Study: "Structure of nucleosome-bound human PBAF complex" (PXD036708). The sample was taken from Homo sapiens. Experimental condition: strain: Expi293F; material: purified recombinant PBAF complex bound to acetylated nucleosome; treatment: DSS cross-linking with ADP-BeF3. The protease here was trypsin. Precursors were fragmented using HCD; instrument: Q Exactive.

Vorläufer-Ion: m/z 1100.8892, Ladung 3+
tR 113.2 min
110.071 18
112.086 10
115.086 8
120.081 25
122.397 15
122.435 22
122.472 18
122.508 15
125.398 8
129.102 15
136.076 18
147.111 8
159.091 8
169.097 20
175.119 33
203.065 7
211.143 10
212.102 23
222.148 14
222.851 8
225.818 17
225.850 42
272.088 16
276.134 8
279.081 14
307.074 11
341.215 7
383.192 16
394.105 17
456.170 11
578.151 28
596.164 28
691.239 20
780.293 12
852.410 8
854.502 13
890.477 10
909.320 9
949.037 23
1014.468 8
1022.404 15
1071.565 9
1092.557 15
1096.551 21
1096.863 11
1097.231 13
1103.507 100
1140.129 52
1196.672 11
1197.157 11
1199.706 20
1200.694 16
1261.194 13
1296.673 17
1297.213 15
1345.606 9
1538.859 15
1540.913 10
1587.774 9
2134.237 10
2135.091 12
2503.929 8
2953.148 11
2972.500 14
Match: C[Pyro-carbamidomethyl]YSDSLAEIPAVDPNFPNKPPLTFDIIRK [0.40]
Measured neutral mass: 3299.646 Da
Peak identities:
110.071 18 ?
112.086 10 imm. R-NH3
115.086 8 ?
120.081 25 imm. F
122.397 15 ?
122.435 22 ?
122.472 18 ?
122.508 15 ?
125.398 8 ?
129.102 15 y1-H2O
136.076 18 imm. Y
147.111 8 y1
159.091 8 ?
169.097 20 ?
175.119 33 ?
203.065 7 ?
211.143 10 ?
212.102 23 ?
222.148 14 ?
222.851 8 ?
225.818 17 ?
225.850 42 ?
272.088 16 ?
276.134 8 ?
279.081 14 a2
307.074 11 b2
341.215 7 ?
383.192 16 int PAVD
394.105 17 b3
456.170 11 ?
578.151 28 b5-H2O
596.164 28 b5
691.239 20 b6-H2O
780.293 12 b7
852.410 8 ?
854.502 13 ?
890.477 10 ?
909.320 9 b8
949.037 23 y16^2+
1014.468 8 ?
1022.404 15 b9
1071.565 9 ?
1092.557 15 ?
1096.551 21 ?
1096.863 11 ?
1097.231 13 ?
1103.507 100 ?
1140.129 52 y20^2+
1196.672 11 y21^2+
1197.157 11 ?
1199.706 20 y10
1200.694 16 ?
1261.194 13 y22^2+
1296.673 17 ?
1297.213 15 ?
1345.606 9 ?
1538.859 15 ?
1540.913 10 ?
1587.774 9 ?
2134.237 10 ?
2135.091 12 ?
2503.929 8 ?
2953.148 11 ?
2972.500 14 ?